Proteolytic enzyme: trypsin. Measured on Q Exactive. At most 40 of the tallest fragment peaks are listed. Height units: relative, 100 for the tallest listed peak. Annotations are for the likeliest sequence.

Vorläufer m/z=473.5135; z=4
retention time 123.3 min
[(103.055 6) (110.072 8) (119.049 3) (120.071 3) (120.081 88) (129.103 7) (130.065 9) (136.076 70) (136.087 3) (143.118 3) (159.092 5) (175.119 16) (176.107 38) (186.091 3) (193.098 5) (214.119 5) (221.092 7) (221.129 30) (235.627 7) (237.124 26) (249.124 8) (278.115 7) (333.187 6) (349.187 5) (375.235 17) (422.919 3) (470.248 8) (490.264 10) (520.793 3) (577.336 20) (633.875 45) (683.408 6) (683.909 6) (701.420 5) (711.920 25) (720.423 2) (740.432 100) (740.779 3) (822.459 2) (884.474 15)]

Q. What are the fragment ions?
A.
imm H	110.072
imm F	120.081
imm Y	136.076
y1	175.119
int(YG-CO)	193.098
int(GGV)	214.119
int(YG)	221.092
a2	221.129
y4 2+	235.627
b2	249.124
int(YGG)	278.115
y3	333.187
y11 3+	422.919
y4	470.248
y9 2+	520.793
y10 2+	577.336
y11 2+	633.875
y12 2+	683.408
y12 2+ M+1	683.909
y13 2+	711.920
y14 2+	740.432
y8	884.474

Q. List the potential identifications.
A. FTYGGVILRPGFIHGTR (0.99)

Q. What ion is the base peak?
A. m/z 740.432 = y14 2+; the last 14 residues (GGVILRPGFIHGTR), charge 2+.

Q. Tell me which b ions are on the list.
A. b2.